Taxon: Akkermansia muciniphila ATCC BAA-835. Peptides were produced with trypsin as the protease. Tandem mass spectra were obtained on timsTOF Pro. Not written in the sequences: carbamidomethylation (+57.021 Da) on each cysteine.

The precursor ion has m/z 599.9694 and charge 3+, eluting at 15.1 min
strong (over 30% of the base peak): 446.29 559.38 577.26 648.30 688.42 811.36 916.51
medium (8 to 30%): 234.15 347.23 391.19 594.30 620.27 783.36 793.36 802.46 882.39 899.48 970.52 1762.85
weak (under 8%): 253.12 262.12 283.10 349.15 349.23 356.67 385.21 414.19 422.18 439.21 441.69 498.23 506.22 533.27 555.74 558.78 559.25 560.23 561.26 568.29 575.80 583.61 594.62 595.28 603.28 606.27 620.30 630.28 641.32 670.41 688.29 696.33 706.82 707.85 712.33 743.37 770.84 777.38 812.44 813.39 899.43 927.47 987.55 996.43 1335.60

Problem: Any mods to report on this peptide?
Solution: Negative.

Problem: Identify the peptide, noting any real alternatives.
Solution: DKFDAAYANNEIVISK (confident)

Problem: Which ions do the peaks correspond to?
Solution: 648.30 = b6 | 811.36 = b7 | 559.38 = y5 | 688.42 = y6 | 446.29 = y4 | 577.26 = b5 | 916.51 = y8 | 802.46 = y7 | 594.30 = p-NH3(3+) | 347.23 = y3 | 882.39 = b8 | 783.36 = a7 | 899.48 = y8-NH3 | 970.52 = y9-NH3 | 793.36 = b7-H2O | 391.19 = b3 | 620.27 = b11(2+) | 1335.60 = b12-NH3 | 506.22 = b4 | 996.43 = b9 | 670.41 = y6-H2O | 987.55 = y9 | 630.28 = b6-H2O | 560.23 = b5-NH3 | 620.30 = a6 | 575.80 = y10(2+) | 559.25 = b5-H2O | 441.69 = b8(2+) | 349.15 = internal YAN | 555.74 = b10(2+)